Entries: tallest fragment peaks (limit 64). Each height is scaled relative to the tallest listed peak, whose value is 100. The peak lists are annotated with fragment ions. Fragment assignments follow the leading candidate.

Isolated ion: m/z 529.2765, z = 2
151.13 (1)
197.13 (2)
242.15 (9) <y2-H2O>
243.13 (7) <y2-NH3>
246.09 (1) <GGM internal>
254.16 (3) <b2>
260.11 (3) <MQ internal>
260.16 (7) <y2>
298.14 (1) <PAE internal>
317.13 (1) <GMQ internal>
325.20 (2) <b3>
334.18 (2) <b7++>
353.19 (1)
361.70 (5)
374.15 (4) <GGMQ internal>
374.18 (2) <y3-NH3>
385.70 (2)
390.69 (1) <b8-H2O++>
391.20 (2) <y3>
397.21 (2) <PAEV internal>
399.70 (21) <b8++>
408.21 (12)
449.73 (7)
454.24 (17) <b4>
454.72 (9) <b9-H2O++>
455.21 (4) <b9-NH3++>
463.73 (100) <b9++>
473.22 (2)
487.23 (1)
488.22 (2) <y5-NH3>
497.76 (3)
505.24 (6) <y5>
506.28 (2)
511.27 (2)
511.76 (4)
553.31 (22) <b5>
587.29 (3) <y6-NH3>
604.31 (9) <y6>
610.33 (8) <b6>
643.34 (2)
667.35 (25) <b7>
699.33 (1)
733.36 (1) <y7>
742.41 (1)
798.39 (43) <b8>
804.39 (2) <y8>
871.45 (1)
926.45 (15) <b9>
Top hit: RPAEVGGMQL [0.99]
PTMs: none; Molecular formula: C44H76N14O14S; Mass error: -0.2 ppm; Matched intensity: 87%; Backbone bonds with an ion: 8 of 9; Source protein: Deoxyuridine 5'-triphosphate nucleotidohydrolase, mitochondrial (DUT, P33316); Location: 105-114; Taxon: Homo sapiens

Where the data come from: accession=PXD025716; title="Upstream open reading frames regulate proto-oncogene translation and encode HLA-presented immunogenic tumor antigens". The sample analysed here came from Homo sapiens. The peptides were measured without protease digestion. The spectra were recorded with CID fragmentation.